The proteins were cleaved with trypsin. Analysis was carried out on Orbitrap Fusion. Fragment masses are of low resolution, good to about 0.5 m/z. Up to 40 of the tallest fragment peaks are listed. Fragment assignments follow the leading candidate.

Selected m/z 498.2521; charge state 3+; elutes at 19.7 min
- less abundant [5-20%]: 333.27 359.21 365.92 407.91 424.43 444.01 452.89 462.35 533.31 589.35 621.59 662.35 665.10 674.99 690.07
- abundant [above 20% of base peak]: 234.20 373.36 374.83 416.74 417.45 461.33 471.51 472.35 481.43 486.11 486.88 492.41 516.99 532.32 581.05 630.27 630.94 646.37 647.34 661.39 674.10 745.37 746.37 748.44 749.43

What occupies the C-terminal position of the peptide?
That is lysine (K).

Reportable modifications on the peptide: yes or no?
Nope.

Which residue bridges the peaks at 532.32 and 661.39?
The separation is 129.07, consistent with glutamate (E) at residue mass 129.04.

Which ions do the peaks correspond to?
{"234.20": "y2", "333.27": "y3", "461.33": "y4", "532.32": "y5", "661.39": "y6", "748.44": "y7", "374.83": "y7^2+", "424.43": "y8^2+", "452.89": "y9^2+", "589.35": "b5", "646.37": "b6", "745.37": "b7", "373.36": "b7^2+", "416.74": "b8^2+", "481.43": "b9^2+", "516.99": "b10^2+", "581.05": "b11^2+", "630.27": "b12^2+", "674.10": "b13^2+", "365.92": "y7-18^2+", "407.91": "b8-18^2+", "621.59": "b12-18^2+", "665.10": "b13-18^2+", "492.41": "precursor-18^3+", "533.31": "y5 isotope", "647.34": "b6 isotope", "662.35": "y6 isotope", "746.37": "b7 isotope", "749.43": "y7 isotope"}

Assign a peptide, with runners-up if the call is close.
RVDSMGVSEAQVSK - almost certain